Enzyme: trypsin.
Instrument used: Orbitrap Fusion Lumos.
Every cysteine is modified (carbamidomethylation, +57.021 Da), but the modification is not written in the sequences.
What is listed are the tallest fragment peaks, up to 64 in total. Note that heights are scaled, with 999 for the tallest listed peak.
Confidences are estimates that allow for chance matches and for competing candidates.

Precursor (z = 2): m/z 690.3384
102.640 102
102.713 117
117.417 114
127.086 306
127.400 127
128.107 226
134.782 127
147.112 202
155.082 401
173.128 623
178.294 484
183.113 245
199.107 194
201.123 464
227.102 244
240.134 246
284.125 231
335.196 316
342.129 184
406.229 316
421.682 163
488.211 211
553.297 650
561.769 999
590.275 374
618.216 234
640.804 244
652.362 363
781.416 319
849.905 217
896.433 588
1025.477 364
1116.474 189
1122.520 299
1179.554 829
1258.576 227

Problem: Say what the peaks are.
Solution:
- y1, 147.112
- y3, 335.196
- y4, 406.229
- y5, 553.297
- y6, 652.362
- y7, 781.416
- y8, 896.433
- y9, 1025.477
- y10, 1122.520
- y10^2, 561.769
- y11, 1179.554
- y11^2, 590.275
- y12^2, 640.804
- b2, 201.123
- b2-H2O, 183.113
- b3-H2O, 240.134
- a2, 173.128
- int GP-CO, 127.086
- int GP, 155.082
- int PE-CO, 199.107
- int PE, 227.102
- int GPE, 284.125
- int PED, 342.129

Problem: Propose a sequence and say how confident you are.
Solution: VTGPEDEVFATSK
Probability: 0.99

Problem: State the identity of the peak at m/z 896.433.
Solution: For m/z 896.433, the assignment is y8: the last 8 residues (DEVFATSK), charge 1+.

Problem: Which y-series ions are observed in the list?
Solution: y1, y3, y4, y5, y6, y7, y8, y9, y10, y11 and y12.

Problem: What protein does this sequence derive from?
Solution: Hypermethylated in cancer 1 protein (hic2.L, A0A8J0UNR0), residues 214 to 226.

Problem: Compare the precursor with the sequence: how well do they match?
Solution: Against the calculated m/z of 690.3381, the error is +0.5 ppm.